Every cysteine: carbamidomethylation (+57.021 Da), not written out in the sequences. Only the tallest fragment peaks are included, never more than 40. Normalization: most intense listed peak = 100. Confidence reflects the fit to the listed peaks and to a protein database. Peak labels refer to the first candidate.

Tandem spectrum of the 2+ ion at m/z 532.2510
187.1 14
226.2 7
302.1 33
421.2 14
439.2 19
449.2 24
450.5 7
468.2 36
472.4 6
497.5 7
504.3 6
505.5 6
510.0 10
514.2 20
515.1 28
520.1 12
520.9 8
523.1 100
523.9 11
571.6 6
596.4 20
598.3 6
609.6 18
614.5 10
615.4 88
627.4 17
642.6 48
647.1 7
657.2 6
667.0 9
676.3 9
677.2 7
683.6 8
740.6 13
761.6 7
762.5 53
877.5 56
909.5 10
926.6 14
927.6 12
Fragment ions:
187.1 → b2
226.2 → y2
302.1 → b3
421.2 → a4
449.2 → b4
468.2 → y4
523.1 → prec-18^2+
596.4 → b5
598.3 → y5-17
615.4 → y5
762.5 → y6
877.5 → y7
909.5 → b8
Putative peptide: DADFFNQAK(+8.01)
Estimated probability: 99%
Mods: a heavy SILAC label on K9
Formula: C41[13C]6H66N10[15N]2O16
Calculated mass: 1062.4862 Da
Explained intensity: 58%
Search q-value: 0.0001
Protein match: Uncharacterized protein (NWMN_1324, A0A0H3KGE4)
Protein positions: 224-232
Taxon: Staphylococcus aureus
Order not shown by the fragments: D1-A2, N6-Q7

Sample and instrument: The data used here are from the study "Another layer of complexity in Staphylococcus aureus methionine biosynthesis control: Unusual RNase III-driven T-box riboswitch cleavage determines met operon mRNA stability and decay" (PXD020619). The sample is from Staphylococcus aureus subsp. aureus str. Newman. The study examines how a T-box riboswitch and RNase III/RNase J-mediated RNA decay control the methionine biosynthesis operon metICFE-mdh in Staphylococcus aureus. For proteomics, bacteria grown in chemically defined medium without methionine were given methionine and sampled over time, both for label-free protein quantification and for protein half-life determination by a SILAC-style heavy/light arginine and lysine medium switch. Digestion of the proteins employed trypsin. The fragmentation method was CID. Fragment masses are of low resolution, good to about 0.5 m/z.